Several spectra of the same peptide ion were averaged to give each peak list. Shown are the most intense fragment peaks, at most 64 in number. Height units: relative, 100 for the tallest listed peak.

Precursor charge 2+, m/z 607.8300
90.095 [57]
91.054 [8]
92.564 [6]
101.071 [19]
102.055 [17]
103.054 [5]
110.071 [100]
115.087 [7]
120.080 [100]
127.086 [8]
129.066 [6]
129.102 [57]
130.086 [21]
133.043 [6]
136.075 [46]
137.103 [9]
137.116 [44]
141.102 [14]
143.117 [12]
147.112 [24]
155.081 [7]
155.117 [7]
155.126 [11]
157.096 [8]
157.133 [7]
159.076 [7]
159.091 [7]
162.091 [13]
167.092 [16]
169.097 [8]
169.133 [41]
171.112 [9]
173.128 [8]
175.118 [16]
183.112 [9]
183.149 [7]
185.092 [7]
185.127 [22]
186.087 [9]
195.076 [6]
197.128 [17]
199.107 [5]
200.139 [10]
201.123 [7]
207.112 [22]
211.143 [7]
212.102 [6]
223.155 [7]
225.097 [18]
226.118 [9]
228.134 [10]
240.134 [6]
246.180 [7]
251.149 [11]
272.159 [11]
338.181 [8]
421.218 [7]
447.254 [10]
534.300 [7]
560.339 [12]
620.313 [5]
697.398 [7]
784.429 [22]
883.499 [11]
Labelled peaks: 147.112 [y(1) +K] | 246.180 [y(2) +V] | 447.254 [y(4) +NS] | 560.339 [y(5) +L] | 697.398 [y(6) +H] | 784.429 [y(7) +S] | 883.499 [y(8) +V] | 534.300 [y(10)^2 +SP] | 129.102 [y(1)-H2O] | 130.086 [y(1)-NH3] | 272.159 [y(5)-NH3^2] | 207.112 [a(2)] | 338.181 [int. SHL] | 421.218 [int. PVSH] | 110.071 [immonium H] | 120.080 [immonium F]
Top candidate: FSPVSHLNSVK (99%)
Modifications: none | Calculated mass: 1213.6455 Da | Matched intensity: 41% | Source protein: Oligopeptidase A (prlC, P27298) | Protein's organism: Escherichia coli | Order not fixed by the main ion series: S2-P3, N8-S9

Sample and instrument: Taxonomy: Escherichia coli. Fragment ions were generated by HCD.